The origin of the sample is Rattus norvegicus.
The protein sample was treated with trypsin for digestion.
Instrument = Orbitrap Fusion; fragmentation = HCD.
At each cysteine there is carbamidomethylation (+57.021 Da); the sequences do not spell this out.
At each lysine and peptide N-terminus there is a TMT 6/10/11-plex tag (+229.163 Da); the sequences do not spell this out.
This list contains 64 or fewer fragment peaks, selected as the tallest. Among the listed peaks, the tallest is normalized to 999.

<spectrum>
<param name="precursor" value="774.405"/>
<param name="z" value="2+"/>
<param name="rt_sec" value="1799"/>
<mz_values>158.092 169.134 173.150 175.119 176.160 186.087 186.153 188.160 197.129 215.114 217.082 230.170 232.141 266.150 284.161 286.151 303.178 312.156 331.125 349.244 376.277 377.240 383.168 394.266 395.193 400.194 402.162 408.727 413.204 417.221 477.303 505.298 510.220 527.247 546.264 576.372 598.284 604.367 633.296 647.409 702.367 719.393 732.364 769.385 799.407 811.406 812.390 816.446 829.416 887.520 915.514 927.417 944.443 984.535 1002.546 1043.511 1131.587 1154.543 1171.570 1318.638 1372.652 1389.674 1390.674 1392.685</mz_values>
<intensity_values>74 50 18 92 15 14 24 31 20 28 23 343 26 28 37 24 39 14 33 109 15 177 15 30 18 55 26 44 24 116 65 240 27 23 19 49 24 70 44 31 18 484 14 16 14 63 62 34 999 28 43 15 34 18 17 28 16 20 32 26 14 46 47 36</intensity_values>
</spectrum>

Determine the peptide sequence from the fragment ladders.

A precursor at m/z 774.405 with charge 2+ means a neutral mass of 1546.795 Da.

y ions: C-terminus first, starting mass water plus a proton (19.018):
y1 175.119: +156.101 = R
y2 232.141: +57.022 = G
y3 303.178: +71.037 = A
y4 417.221: +114.043 = N
y5 546.264: +129.043 = E
y6 633.296: +87.032 = S
y7 732.364: +99.068 = V
y8 829.416: +97.052 = P
y9 944.443: +115.027 = D
y10 1043.511: +99.068 = V
y11 1171.570: +128.059 = Q
Delta (MH+ - last y): 376.23 = F with the terminal +229.16

The b series goes from the N-terminus, and its starting value is a proton (1.007):
b1 377.240: +376.233 = F with the terminal +229.16
b2 505.298: +128.058 = Q
b3 604.367: +99.069 = V
b4 719.393: +115.026 = D
b5 816.446: +97.053 = P
b6 915.514: +99.068 = V
b7 1002.546: +87.032 = S
b8 1131.587: +129.041 = E

This spectrum was matched to FQVDPVSENAGR, which has a computed mass of 1546.794 Da.

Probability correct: 0.99
Fragment ions:
* 158.092 = y1-NH3
* 169.134 = internal PV-CO
* 175.119 = y1
* 186.087 = internal NA
* 197.129 = internal PV
* 215.114 = y2-NH3
* 217.082 = internal SE
* 230.170 = whole tag
* 232.141 = y2
* 266.150 = internal PVS-H2O
* 284.161 = internal PVS
* 286.151 = y3-NH3
* 303.178 = y3
* 312.156 = internal VDP
* 331.125 = internal SEN
* 349.244 = a1
* 377.240 = b1
* 400.194 = y4-NH3
* 402.162 = internal SENA
* 413.204 = internal PVSE
* 417.221 = y4
* 477.303 = a2
* 505.298 = b2
* 527.247 = internal PVSEN
* 546.264 = y5
* 576.372 = a3
* 598.284 = internal PVSENA
* 604.367 = b3
* 633.296 = y6
* 702.367 = b4-NH3
* 719.393 = b4
* 732.364 = y7
* 811.406 = y8-H2O
* 812.390 = y8-NH3
* 816.446 = b5
* 829.416 = y8
* 887.520 = a6
* 915.514 = b6
* 927.417 = y9-NH3
* 944.443 = y9
* 984.535 = b7-H2O
* 1002.546 = b7
* 1043.511 = y10
* 1131.587 = b8
* 1154.543 = y11-NH3
* 1171.570 = y11